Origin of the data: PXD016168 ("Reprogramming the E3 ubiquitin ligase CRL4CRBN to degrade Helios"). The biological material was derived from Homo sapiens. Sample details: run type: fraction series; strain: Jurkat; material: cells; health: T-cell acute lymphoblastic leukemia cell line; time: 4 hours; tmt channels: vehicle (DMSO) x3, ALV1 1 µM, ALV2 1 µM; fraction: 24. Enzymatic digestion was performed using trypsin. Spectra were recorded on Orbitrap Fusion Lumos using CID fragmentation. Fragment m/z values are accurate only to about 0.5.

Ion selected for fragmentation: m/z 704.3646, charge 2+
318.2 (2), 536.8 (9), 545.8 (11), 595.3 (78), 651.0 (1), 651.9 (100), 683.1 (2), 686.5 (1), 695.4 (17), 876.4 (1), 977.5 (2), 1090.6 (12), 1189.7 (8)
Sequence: [TMT6plex]-EESDWTIVLS [90%]
Chemical formula: C60[13C]4H99N12[15N]O22; Monoisotopic mass: 1406.7132 Da; Intensity explained: 17%; Backbone bonds with an ion: 4 of 9; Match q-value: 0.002; Protein match: Branched-chain-amino-acid aminotransferase, cytosolic (BCAT1, P54687); Measured neutral mass: 1406.715 Da; Residues the ladder does not order: E1-W5, L9-S10
Ion assignments:
mz,ion
318.2,y3
695.4,parent-H2O++
876.4,b5
977.5,b6
1090.6,b7
1189.7,b8